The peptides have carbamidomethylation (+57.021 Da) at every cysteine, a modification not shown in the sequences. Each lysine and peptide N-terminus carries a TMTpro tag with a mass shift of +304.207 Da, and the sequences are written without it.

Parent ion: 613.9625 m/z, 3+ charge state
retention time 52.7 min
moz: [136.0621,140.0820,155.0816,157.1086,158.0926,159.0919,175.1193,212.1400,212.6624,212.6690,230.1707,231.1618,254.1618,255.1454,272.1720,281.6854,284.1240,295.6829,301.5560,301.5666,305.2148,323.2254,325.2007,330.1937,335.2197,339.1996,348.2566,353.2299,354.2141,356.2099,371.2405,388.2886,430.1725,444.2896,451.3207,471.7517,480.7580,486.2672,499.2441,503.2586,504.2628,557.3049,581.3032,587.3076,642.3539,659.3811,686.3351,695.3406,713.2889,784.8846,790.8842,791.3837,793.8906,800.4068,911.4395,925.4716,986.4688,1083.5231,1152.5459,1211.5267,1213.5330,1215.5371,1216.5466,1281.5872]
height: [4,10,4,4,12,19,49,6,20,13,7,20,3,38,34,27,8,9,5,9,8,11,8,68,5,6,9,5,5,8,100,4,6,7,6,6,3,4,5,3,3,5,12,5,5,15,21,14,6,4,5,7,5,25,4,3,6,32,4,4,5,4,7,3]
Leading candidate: RES(+79.97)PGEWGADVPR
Confidence in the match: 0.99
Elemental formula: C70[13C]7H120N21[15N]2O27P; Theoretical neutral mass: 1838.8637 Da; Cleavages seen: 11 of 12; Stretches of unproven order: W7-G8
Explained peaks:
int PG	155.0816
y1-H2O	157.1086
y1-NH3	158.0926
imm. W	159.0919
y1	175.1193
b1^2+	231.1618
y2-H2O	254.1618
y2-NH3	255.1454
y2	272.1720
int PGE	284.1240
b2^2+	295.6829
cleaved tag	305.2148
b3-H3PO4^2+	330.1937
y3-H2O	353.2299
y3-NH3	354.2141
y3	371.2405
int GEWG	430.1725
b6-H3PO4^2+	471.7517
y4	486.2672
y5	557.3049
p-H3PO4^3+	581.3032
b3-H3PO4	659.3811
b10-H3PO4^2+	686.3351
y7	800.4068
b5	911.4395
y9	986.4688
y10	1083.5231
y11-H3PO4	1152.5459
y12-H3PO4	1281.5872

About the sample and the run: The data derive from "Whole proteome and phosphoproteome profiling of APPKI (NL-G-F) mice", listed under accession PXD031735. In terms of species, the sample is from Mus musculus. Recorded for this sample: material: brain. Digest: trypsin. Instrument: Q Exactive HF (fragmentation by HCD).